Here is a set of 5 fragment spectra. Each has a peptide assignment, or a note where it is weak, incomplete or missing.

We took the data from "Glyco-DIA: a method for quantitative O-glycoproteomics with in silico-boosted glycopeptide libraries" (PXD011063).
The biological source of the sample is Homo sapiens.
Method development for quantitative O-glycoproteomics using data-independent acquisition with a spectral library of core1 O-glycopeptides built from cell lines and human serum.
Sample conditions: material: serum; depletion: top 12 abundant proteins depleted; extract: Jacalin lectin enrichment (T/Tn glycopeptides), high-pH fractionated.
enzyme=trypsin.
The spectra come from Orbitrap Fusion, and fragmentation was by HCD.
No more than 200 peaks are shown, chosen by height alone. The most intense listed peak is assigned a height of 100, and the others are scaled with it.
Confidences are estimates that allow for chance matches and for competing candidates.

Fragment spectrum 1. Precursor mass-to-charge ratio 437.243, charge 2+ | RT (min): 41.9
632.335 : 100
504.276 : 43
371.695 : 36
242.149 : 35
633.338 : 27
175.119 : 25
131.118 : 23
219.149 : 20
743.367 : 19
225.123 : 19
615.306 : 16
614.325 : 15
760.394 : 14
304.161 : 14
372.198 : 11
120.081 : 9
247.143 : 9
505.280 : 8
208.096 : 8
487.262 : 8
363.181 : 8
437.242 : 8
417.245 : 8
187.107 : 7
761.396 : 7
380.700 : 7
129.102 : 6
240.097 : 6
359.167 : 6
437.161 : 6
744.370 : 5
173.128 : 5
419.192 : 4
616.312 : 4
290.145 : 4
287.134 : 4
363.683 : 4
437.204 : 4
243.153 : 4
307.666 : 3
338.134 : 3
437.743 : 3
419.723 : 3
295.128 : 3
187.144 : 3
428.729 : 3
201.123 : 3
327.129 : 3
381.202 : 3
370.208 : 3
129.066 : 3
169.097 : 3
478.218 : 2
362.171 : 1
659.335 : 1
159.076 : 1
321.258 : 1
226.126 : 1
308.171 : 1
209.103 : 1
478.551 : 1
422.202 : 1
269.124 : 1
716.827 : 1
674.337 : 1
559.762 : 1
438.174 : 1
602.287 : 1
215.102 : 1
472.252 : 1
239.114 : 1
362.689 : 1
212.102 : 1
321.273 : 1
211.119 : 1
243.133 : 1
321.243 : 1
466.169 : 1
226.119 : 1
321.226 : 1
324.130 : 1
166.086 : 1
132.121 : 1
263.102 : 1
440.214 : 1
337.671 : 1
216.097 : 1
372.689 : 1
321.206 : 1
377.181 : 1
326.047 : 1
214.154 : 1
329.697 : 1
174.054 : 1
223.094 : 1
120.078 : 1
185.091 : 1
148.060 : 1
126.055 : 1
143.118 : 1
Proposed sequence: LQQISER
How sure: weak
Identified fragments:
175.119 y1
304.161 y2
504.276 y4
632.335 y5
760.394 y6
380.700 y6++
242.149 b2
370.208 b3
287.134 y2-NH3
614.325 y5-H2O
615.306 y5-NH3
307.666 y5-H2O++
743.367 y6-NH3
371.695 y6-H2O++
225.123 b2-NH3
214.154 a2
428.729 p-NH3++
437.242 p++
173.128 internal IS-CO
201.123 internal IS
226.126 b2-NH3 isotope
243.153 b2 isotope
308.171 y5-H2O++ isotope
372.198 y6-H2O++ isotope
381.202 y6++ isotope
437.743 p++ isotope
505.280 y4 isotope
616.312 y5-NH3 isotope
633.338 y5 isotope
744.370 y6-NH3 isotope
761.396 y6 isotope

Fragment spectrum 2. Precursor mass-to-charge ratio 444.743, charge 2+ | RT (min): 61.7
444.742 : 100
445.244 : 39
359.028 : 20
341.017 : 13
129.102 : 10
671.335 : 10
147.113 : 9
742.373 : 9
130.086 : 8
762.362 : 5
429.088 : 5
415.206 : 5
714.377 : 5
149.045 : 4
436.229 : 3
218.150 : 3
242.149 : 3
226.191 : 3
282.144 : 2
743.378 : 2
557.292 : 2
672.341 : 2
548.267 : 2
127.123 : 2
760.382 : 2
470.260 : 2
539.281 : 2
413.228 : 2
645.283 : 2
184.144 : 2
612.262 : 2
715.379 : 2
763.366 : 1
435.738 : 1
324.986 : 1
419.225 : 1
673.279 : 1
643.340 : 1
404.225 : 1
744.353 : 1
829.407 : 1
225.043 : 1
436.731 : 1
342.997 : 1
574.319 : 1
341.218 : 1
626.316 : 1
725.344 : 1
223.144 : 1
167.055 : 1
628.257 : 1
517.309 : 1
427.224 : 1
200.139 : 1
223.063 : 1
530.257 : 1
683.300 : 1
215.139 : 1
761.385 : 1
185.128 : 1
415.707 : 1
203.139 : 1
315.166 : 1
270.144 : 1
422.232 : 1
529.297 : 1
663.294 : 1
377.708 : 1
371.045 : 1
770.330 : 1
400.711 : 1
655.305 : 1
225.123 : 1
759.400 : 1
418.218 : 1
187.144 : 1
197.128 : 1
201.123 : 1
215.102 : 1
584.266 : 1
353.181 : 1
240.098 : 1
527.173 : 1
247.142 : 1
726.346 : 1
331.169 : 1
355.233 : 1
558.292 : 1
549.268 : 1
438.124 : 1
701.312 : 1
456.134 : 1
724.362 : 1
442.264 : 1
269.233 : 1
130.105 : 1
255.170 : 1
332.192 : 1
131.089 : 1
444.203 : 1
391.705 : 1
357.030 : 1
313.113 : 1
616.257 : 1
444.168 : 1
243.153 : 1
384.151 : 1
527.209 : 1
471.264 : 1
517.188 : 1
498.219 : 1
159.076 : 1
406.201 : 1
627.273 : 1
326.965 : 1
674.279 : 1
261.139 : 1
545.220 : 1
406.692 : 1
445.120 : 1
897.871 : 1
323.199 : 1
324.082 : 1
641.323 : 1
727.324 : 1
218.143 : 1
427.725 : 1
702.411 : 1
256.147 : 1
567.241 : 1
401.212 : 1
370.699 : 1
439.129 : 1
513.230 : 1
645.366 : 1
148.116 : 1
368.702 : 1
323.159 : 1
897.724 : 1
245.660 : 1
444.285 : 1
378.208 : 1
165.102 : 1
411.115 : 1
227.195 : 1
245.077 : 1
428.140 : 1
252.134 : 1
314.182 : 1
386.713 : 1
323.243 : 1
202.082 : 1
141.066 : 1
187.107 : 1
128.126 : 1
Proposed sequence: NLSLENAK
How sure: moderate
Identified fragments:
147.113 y1
218.150 y2
332.192 y3
574.319 y5
315.166 b3
557.292 b5
671.335 b6
742.373 b7
129.102 y1-H2O
130.086 y1-NH3
201.123 y2-NH3
314.182 y3-H2O
643.340 y6-H2O
539.281 b5-H2O
724.362 b7-H2O
725.344 b7-NH3
200.139 a2
529.297 a5
714.377 a7
435.738 p-H2O++
436.229 p-NH3++
444.742 p++
130.105 y1-H2O isotope
131.089 y1-NH3 isotope
148.116 y1 isotope
436.731 p-NH3++ isotope
445.244 p++ isotope
558.292 b5 isotope
672.341 b6 isotope
715.379 a7 isotope
726.346 b7-NH3 isotope
743.378 b7 isotope

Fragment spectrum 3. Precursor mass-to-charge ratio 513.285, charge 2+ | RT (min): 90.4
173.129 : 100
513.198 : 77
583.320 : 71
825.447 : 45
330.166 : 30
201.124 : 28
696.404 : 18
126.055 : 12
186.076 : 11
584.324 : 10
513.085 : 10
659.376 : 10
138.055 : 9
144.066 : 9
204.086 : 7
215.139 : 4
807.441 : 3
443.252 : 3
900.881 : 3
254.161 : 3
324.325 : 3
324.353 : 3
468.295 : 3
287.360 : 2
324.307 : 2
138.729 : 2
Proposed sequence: SLELNPPQK
How sure: strong
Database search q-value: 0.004
Identified fragments:
583.320 y5
696.404 y6
825.447 y7
201.124 b2
330.166 b3
443.252 b4
807.441 y7-H2O
173.129 a2
584.324 y5 isotope

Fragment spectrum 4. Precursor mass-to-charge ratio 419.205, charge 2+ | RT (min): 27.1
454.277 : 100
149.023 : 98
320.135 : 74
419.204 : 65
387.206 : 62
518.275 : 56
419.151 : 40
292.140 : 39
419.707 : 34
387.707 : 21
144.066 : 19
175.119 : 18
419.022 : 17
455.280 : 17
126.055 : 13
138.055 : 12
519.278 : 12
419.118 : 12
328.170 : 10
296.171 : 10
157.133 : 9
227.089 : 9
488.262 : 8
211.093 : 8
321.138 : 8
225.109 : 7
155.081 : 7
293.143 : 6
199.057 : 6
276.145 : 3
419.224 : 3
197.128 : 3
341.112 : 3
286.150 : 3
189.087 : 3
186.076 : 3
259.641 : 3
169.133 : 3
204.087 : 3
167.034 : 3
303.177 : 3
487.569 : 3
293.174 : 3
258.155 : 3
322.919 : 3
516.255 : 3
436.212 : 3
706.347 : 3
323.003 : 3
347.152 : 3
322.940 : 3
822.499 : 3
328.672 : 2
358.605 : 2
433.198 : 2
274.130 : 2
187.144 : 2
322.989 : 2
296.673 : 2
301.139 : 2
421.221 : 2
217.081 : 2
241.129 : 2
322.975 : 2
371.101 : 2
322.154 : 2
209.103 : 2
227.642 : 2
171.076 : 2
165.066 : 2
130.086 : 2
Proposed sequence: (pyro)-QAHPVM(ox)R
How sure: very strong
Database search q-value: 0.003
Organism: Homo sapiens
Identified fragments:
175.119 y1
322.154 y2
421.221 y3
518.275 y4
259.641 y4++
328.170 y5++
320.135 b3
516.255 b5
258.155 y2-CH4SO
454.277 y4-CH4SO
227.642 y4-CH4SO++
296.171 y5-CH4SO++
165.066 b2-H2O
155.081 a2
292.140 a3
488.262 a5
387.206 p-CH4SO++
419.204 p++
293.143 a3 isotope
296.673 y5-CH4SO++ isotope
321.138 b3 isotope
328.672 y5++ isotope
387.707 p-CH4SO++ isotope
419.707 p++ isotope
455.280 y4-CH4SO isotope
519.278 y4 isotope

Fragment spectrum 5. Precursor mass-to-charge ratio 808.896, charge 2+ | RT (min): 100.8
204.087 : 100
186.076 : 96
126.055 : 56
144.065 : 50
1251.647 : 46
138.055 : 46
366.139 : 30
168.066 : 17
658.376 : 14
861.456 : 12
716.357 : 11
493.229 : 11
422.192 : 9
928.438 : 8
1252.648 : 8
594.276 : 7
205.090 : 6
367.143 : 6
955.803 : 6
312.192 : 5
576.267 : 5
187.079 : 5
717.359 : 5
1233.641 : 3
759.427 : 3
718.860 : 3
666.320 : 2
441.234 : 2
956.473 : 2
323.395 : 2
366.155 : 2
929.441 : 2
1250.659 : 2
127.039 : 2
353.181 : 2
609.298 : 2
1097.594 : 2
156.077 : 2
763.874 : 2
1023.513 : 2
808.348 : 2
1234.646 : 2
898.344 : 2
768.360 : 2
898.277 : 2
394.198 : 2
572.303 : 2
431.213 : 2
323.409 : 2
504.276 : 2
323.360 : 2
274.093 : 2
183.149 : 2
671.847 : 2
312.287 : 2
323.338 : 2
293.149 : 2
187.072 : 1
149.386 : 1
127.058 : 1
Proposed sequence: no peptide assigned